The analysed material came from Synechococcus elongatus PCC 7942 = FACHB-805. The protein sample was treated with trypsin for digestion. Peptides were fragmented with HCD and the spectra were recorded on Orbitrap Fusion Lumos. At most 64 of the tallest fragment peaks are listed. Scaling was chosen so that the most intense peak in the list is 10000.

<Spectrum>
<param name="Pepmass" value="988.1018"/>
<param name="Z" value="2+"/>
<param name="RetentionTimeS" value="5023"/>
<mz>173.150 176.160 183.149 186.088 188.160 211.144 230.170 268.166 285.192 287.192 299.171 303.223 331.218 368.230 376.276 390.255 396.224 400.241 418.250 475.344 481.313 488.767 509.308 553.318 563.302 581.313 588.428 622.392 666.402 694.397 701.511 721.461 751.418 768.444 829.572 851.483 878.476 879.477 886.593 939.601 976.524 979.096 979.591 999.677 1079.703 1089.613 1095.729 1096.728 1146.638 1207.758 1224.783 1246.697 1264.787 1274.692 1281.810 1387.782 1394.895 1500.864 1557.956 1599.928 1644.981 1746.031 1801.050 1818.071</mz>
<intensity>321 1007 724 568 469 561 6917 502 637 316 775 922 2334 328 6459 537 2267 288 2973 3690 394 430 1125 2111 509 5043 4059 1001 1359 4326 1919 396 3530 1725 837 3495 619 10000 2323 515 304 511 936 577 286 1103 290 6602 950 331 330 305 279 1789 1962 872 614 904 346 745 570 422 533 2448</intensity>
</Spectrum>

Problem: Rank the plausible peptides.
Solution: (+229.16)-TSYLGQPLGQILVK(+229.16) (secure, 99%)

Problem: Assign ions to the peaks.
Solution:
| m/z | ion |
|---|---|
| 183.149 | internal PL-28 |
| 186.088 | internal GQ |
| 211.144 | internal PL |
| 230.170 | cleaved tag |
| 268.166 | internal PLG |
| 299.171 | internal LGQ |
| 303.223 | a1 |
| 331.218 | b1 |
| 376.276 | y1 |
| 390.255 | a2 |
| 396.224 | internal LGQP |
| 400.241 | b2-18 |
| 418.250 | b2 |
| 475.344 | y2 |
| 509.308 | internal PLGQI |
| 553.318 | a3 |
| 563.302 | b3-18 |
| 581.313 | b3 |
| 588.428 | y3 |
| 622.392 | internal PLGQIL |
| 666.402 | a4 |
| 694.397 | b4 |
| 701.511 | y4 |
| 751.418 | b5 |
| 829.572 | y5 |
| 851.483 | a6 |
| 879.477 | b6 |
| 886.593 | y6 |
| 976.524 | b7 |
| 979.096 | precursor-18(2+) |
| 979.591 | precursor-17(2+) |
| 999.677 | y7 |
| 1079.703 | y8-17 |
| 1089.613 | b8 |
| 1096.728 | y8 |
| 1146.638 | b9 |
| 1207.758 | y9-17 |
| 1224.783 | y9 |
| 1246.697 | a10 |
| 1264.787 | y10-17 |
| 1274.692 | b10 |
| 1281.810 | y10 |
| 1387.782 | b11 |
| 1394.895 | y11 |
| 1500.864 | b12 |
| 1557.956 | y12 |
| 1599.928 | b13 |
| 1644.981 | y13 |